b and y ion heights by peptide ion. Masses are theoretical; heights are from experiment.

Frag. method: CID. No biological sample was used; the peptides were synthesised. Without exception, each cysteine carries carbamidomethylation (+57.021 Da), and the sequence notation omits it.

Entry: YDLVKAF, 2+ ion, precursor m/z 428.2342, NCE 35
166.0863/9 [y(1)]
237.1234/3 [y(2)]
279.0975/62 [b(2)]
289.1891/2 [y(5)^2]
346.7025/13 [y(6)^2]
365.2183/16 [y(3)]
392.1816/17 [b(3)]
464.2867/32 [y(4)]
491.2500/7 [b(4)]
577.3708/100 [y(5)]
619.3450/1 [b(5)]
690.3821/7 [b(6)]
692.3978/12 [y(6)]

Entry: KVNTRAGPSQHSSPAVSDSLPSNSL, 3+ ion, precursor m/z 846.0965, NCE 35
517.2617/18 [y(5)]
588.8152/2 [b(11)^2]
630.3457/2 [y(6)]
632.3312/2 [b(12)^2]
675.8473/4 [b(13)^2]
717.3777/2 [y(7)]
724.3737/2 [b(14)^2]
759.8922/2 [b(15)^2]
809.4265/7 [b(16)^2]
813.3919/8 [y(16)^2]
824.4737/1 [b(8)]
910.4559/8 [b(18)^2]
911.5057/1 [b(9)]
919.4367/3 [y(9)]
953.9719/4 [b(19)^2]
1010.5140/100 [b(20)^2]
1059.0403/2 [b(21)^2]
1102.5564/4 [b(22)^2]
1159.5778/6 [b(23)^2]
1186.5950/2 [y(12)]
1203.0939/1 [b(24)^2]

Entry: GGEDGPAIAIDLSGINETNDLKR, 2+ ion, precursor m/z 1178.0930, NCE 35
416.1412/6 [b(5)]
531.3250/2 [y(4)]
584.2311/3 [b(7)]
645.3679/2 [y(5)]
680.3650/3 [y(12)^2]
697.3151/8 [b(8)]
746.4155/7 [y(6)]
768.3522/5 [b(9)]
794.4205/2 [y(14)^2]
829.9390/1 [y(15)^2]
875.4581/5 [y(7)]
881.4363/5 [b(10)]
886.4811/4 [y(16)^2]
921.9996/2 [y(17)^2]
989.5010/26 [y(8)]
996.4633/12 [b(11)]
999.0367/100 [y(19)^2]
1056.5502/11 [y(20)^2]
1091.0371/3 [b(22)^2]
1102.5851/5 [y(9)]
1109.5474/4 [b(12)]
1121.0715/2 [y(21)^2]
1149.5823/2 [y(22)^2]
1159.6066/19 [y(10)]
1196.5793/2 [b(13)]
1246.6385/29 [y(11)]
1253.6008/2 [b(14)]
1359.7227/44 [y(12)]
1366.6849/3 [b(15)]
1474.7496/34 [y(13)]
1480.7278/1 [b(16)]
1587.8336/17 [y(14)]
1609.7704/1 [b(17)]
1658.8708/40 [y(15)]
1771.9548/6 [y(16)]
1939.8879/4 [b(20)]

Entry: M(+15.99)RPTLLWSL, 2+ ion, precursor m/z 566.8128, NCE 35
219.1339/18 [y(2)]
304.1438/3 [b(2)]
364.7098/2 [b(6)^2]
401.1966/3 [b(3)]
405.2133/20 [y(3)]
457.7495/20 [b(7)^2]
493.2951/10 [y(8)^2]
501.2655/100 [b(8)^2]
502.2442/3 [b(4)]
518.2973/6 [y(4)]
615.3283/9 [b(5)]
728.4124/32 [b(6)]
732.4291/3 [y(6)]
829.4818/5 [y(7)]
914.4917/40 [b(7)]
1001.5237/5 [b(8)]

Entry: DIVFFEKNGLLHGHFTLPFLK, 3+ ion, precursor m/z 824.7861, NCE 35
260.1969/4 [y(2)]
328.1867/21 [b(3)]
359.7285/4 [y(6)^2]
407.2653/5 [y(3)]
433.2627/1 [y(7)^2]
440.2342/1 [b(7)^2]
475.2551/6 [b(4)]
497.2556/1 [b(8)^2]
501.7922/5 [y(8)^2]
504.3181/31 [y(4)]
525.7664/5 [b(9)^2]
530.3029/7 [y(9)^2]
582.3084/5 [b(10)^2]
598.8324/28 [y(10)^2]
617.4021/8 [y(5)]
622.3235/6 [b(5)]
638.8505/7 [b(11)^2]
655.3744/14 [y(11)^2]
707.3799/14 [b(12)^2]
711.9164/9 [y(12)^2]
718.4498/31 [y(6)]
735.8906/34 [b(13)^2]
740.4272/18 [y(13)^2]
751.3661/19 [b(6)]
797.4487/54 [y(14)^2]
804.4201/20 [b(14)^2]
861.4961/37 [y(15)^2]
865.5182/21 [y(7)]
877.9543/16 [b(15)^2]
879.4611/6 [b(7)]
926.0174/56 [y(16)^2]
928.4781/8 [b(16)^2]
985.0201/54 [b(17)^2]
993.5040/11 [b(8)]
999.5516/88 [y(17)^2]
1002.5771/22 [y(8)]
1033.5465/10 [b(18)^2]
1050.5255/13 [b(9)]
1059.5986/29 [y(9)]
1073.0858/100 [y(18)^2]
1107.0807/40 [b(19)^2]
1122.6200/34 [y(19)^2]
1163.6095/43 [b(10)]
1179.1621/4 [y(20)^2]
1196.6575/11 [y(10)]
1276.6936/13 [b(11)]
1309.7416/3 [y(11)]
1413.7526/6 [b(12)]
1470.7739/1 [b(13)]
1479.8470/2 [y(13)]

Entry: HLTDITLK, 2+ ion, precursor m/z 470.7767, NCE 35
147.1128/6 [y(1)]
234.1161/3 [b(4)^2]
251.1503/77 [b(2)]
260.1969/9 [y(2)]
290.6581/4 [b(5)^2]
341.1819/2 [b(6)^2]
352.1979/4 [b(3)]
361.2445/7 [y(3)]
397.7240/4 [b(7)^2]
402.2473/3 [y(7)^2]
474.3286/4 [y(4)]
580.3090/6 [b(5)]
589.3555/6 [y(5)]
681.3566/11 [b(6)]
690.4033/100 [y(6)]
794.4407/12 [b(7)]
803.4873/32 [y(7)]

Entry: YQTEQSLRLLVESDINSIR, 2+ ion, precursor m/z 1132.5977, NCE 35
375.2350/3 [y(3)]
393.1768/1 [b(3)]
489.2780/4 [y(4)]
522.2195/2 [b(4)]
573.3117/2 [y(10)^2]
602.3621/69 [y(5)]
616.8353/2 [b(10)^2]
707.9042/5 [y(12)^2]
717.3890/7 [y(6)]
737.3101/3 [b(6)]
764.4463/7 [y(13)^2]
774.4069/2 [b(13)^2]
804.4210/24 [y(7)]
807.9623/6 [y(14)^2]
831.9203/2 [b(14)^2]
850.3941/2 [b(7)]
871.9916/22 [y(15)^2]
888.4623/3 [b(15)^2]
933.4636/12 [y(8)]
936.5129/11 [y(16)^2]
987.0367/9 [y(17)^2]
988.9998/6 [b(17)^2]
1006.4952/9 [b(8)]
1032.5320/29 [y(9)]
1045.5419/5 [b(18)^2]
1051.0660/5 [y(18)^2]
1119.5793/6 [b(9)]
1145.6161/8 [y(10)]
1232.6633/12 [b(10)]
1258.7002/19 [y(11)]
1331.7318/15 [b(11)]
1460.7744/38 [b(12)]
1527.8854/2 [y(13)]
1547.8064/6 [b(13)]
1614.9174/2 [y(14)]
1662.8334/100 [b(14)]
1775.9174/5 [b(15)]
1889.9603/4 [b(16)]
1976.9923/2 [b(17)]

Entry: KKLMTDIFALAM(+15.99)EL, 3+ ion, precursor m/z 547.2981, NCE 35
261.1445/3 [y(2)]
359.2018/1 [b(6)^2]
408.1799/3 [y(3)]
415.7439/4 [b(7)^2]
479.2170/5 [y(4)]
489.2781/7 [b(8)^2]
524.7966/14 [b(9)^2]
581.3386/12 [b(10)^2]
592.3011/2 [y(5)]
616.8572/18 [b(11)^2]
663.3382/2 [y(6)]
690.3749/22 [b(12)^2]
754.8962/100 [b(13)^2]
756.3961/19 [y(13)^2]
810.4066/1 [y(7)]

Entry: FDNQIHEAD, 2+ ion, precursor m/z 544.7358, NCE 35
205.0819/58 [y(2)]
263.1026/37 [b(2)]
334.1245/11 [y(3)]
377.1456/11 [b(3)]
378.1772/5 [b(6)^2]
413.6881/21 [y(7)^2]
442.6985/74 [b(7)^2]
471.1834/100 [y(4)]
478.2170/84 [b(8)^2]
505.2041/42 [b(4)]
584.2675/58 [y(5)]
618.2882/42 [b(5)]
712.3260/16 [y(6)]
755.3471/26 [b(6)]
826.3690/89 [y(7)]
884.3897/89 [b(7)]
941.3959/53 [y(8)]
955.4268/21 [b(8)]

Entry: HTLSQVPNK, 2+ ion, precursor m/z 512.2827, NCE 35
239.1139/47 [b(2)]
261.1557/6 [y(2)]
333.6821/2 [b(6)^2]
352.1979/4 [b(3)]
358.2085/78 [y(3)]
439.2299/3 [b(4)]
457.2769/8 [y(4)]
567.2885/7 [b(5)]
585.3355/4 [y(5)]
666.3569/54 [b(6)]
672.3675/30 [y(6)]
763.4097/3 [b(7)]
785.4516/100 [y(7)]
877.4526/8 [b(8)]
886.4993/54 [y(8)]

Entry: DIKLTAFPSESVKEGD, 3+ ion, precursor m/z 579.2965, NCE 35
191.0663/1 [y(2)]
229.1183/3 [b(2)]
320.1089/3 [y(3)]
357.2133/2 [b(3)]
382.1771/2 [y(7)^2]
395.2289/6 [b(7)^2]
443.7553/5 [b(8)^2]
448.2038/17 [y(4)]
470.2973/3 [b(4)]
474.2195/100 [y(9)^2]
487.2713/10 [b(9)^2]
547.2722/46 [y(5)]
551.7926/27 [b(10)^2]
571.3450/19 [b(5)]
595.3086/11 [b(11)^2]
634.3043/30 [y(6)]
642.3821/26 [b(6)]
644.8428/9 [b(12)^2]
690.3381/7 [y(13)^2]
708.8903/9 [b(13)^2]
754.3856/14 [y(14)^2]
763.3469/13 [y(7)]
773.4116/10 [b(14)^2]
789.4505/70 [b(7)]
801.9223/25 [b(15)^2]
810.9276/2 [y(15)^2]
850.3788/8 [y(8)]
947.4316/6 [y(9)]
973.5353/3 [b(9)]

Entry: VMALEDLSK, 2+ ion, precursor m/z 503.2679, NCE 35
231.1162/31 [b(2)]
234.1448/2 [y(2)]
302.1533/11 [b(3)]
347.2289/2 [y(3)]
388.2134/2 [y(7)^2]
415.2374/6 [b(4)]
453.7337/5 [y(8)^2]
462.2558/4 [y(4)]
544.2800/2 [b(5)]
591.2985/18 [y(5)]
659.3069/2 [b(6)]
704.3825/21 [y(6)]
772.3909/2 [b(7)]
775.4196/100 [y(7)]
906.4601/7 [y(8)]

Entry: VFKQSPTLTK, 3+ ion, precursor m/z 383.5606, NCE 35
147.1128/4 [y(1)]
231.6497/1 [y(4)^2]
247.1441/26 [b(2)]
248.1605/9 [y(2)]
252.1525/1 [b(4)^2]
280.1761/41 [y(5)^2]
295.6685/24 [b(5)^2]
323.6921/4 [y(6)^2]
344.1949/8 [b(6)^2]
361.2445/15 [y(3)]
375.2391/3 [b(3)]
394.7187/5 [b(7)^2]
451.7689/79 [y(8)^2]
462.2922/18 [y(4)]
501.7846/8 [b(9)^2]
503.2976/5 [b(4)]
525.3031/100 [y(9)^2]
559.3450/28 [y(5)]
590.3297/13 [b(5)]
646.3770/4 [y(6)]
774.4356/6 [y(7)]